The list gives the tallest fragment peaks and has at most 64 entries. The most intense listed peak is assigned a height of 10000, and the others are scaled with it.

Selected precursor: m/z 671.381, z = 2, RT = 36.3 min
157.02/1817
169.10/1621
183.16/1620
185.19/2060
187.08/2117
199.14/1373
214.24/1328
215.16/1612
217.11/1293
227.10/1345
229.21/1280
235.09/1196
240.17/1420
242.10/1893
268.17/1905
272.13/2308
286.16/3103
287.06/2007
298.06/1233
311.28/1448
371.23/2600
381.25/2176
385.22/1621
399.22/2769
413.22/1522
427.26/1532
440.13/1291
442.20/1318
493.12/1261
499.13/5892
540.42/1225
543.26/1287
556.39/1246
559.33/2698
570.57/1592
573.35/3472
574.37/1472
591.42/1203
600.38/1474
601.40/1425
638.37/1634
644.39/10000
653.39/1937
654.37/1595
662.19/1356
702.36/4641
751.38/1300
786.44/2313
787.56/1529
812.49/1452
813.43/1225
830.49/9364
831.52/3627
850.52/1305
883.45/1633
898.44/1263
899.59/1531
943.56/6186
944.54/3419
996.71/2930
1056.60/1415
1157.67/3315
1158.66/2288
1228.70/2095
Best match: IATLIQEGMLPR
Conf.: high
PTMs: none
Formula: C59H104N16O17S
Calculated mass: 1340.7486 Da
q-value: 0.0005
Identified fragments:
m/z 272.13: y2
m/z 385.22: y3
m/z 573.35: y5
m/z 702.36: y6
m/z 830.49: y7
m/z 943.56: y8
m/z 1056.60: y9
m/z 1157.67: y10
m/z 1228.70: y11
m/z 185.19: b2
m/z 286.16: b3
m/z 399.22: b4
m/z 268.17: b3-H2O
m/z 381.25: b4-H2O
m/z 751.38: b7-H2O
m/z 371.23: a4
m/z 574.37: y5 M+1
m/z 831.52: y7 M+1
m/z 944.54: y8 M+1
m/z 1158.66: y10 M+1

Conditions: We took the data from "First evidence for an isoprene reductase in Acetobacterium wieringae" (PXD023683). An anaerobic enrichment culture dominated by Acetobacterium wieringae (with a minor Comamonas sp.) was grown on H2/bicarbonate with or without isoprene to find proteins involved in isoprene reduction to methylbutene. Label-free comparative metaproteomics of replicate cultures from both conditions was combined with metagenome-assembled genomes. Sample conditions: organism: enrichment culture (Acetobacterium wieringae and Comamonas sp.); material: cells; medium: H2/bicarbonate minimal medium; treatment: no isoprene; time: 10 days. Cleavage enzyme: trypsin. These are HCD spectra acquired on Orbitrap Fusion Lumos. Fragments were measured at unit resolution, so match them within 0.5 m/z.